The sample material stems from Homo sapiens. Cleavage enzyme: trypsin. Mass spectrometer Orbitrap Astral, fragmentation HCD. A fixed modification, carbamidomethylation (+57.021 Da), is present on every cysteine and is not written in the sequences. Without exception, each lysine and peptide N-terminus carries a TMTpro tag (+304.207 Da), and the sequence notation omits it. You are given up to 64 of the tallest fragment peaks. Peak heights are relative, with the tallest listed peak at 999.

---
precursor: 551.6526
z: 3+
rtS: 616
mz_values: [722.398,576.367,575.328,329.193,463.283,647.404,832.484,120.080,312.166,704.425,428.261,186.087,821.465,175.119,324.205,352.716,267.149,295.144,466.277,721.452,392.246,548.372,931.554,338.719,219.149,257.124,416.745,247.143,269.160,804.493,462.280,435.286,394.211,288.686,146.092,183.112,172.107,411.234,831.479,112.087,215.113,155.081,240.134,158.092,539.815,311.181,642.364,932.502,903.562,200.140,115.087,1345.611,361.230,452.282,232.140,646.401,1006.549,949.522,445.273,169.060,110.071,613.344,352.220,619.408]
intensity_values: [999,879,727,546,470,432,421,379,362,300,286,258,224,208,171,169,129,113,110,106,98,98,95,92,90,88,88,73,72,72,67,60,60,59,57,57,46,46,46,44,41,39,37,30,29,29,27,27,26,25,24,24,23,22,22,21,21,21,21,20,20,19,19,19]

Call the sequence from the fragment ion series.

The precursor appears at m/z 551.6526 with charge 3+; its neutral mass is 1651.936 Da.

y-ion series, C-terminus onward, starting at 19.018 (water plus a proton):
y1 175.119: +156.101 = R
y2 232.140: +57.021 = G
y3 329.193: +97.053 = P
y4 428.261: +99.068 = V
y5 575.328: +147.067 = F
y6 722.398: +147.070 = F
y7 821.465: +99.067 = V
y8 949.522: +128.057 = Q
y9 1006.549: +57.027 = G
From: last y ion; to: whole peptide (MH+); difference: 646.39 = a gap consistent with R + W, after taking off the terminal +304.21

b-ion ladder, read starting at the N-terminus, from a single proton (1.007):
b1 392.246: +391.239 = S with the terminal +304.21
b2 463.283: +71.037 = A
b3 576.367: +113.084 = L/I
b4 647.404: +71.037 = A
b5 704.425: +57.021 = G
b6 832.484: +128.059 = Q
b7 931.554: +99.070 = V

With a calculated mass of 1651.937 Da, SALAGQVFFVPGR is the matched peptide. Telling L from I takes more than these masses.

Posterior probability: 0.99
Ions assigned:
175.119  y1
232.140  y2
329.193  y3
428.261  y4
575.328  y5
722.398  y6
821.465  y7
411.234  y7(2+)
949.522  y8
1006.549  y9
392.246  b1
463.283  b2
576.367  b3
647.404  b4
704.425  b5
832.484  b6
931.554  b7
158.092  y1-NH3
215.113  y2-NH3
311.181  y3-H2O
312.166  y3-NH3
932.502  y8-NH3
445.273  b2-H2O
435.286  a2
548.372  a3
619.408  a4
804.493  a6
903.562  a7
155.081  internal PG
186.087  internal GQ
219.149  internal VF-CO
247.143  internal VF
257.124  internal AGQ
267.149  internal FF-CO
295.144  internal FF
394.211  internal VFF
112.087  imm R-NH3
120.080  imm F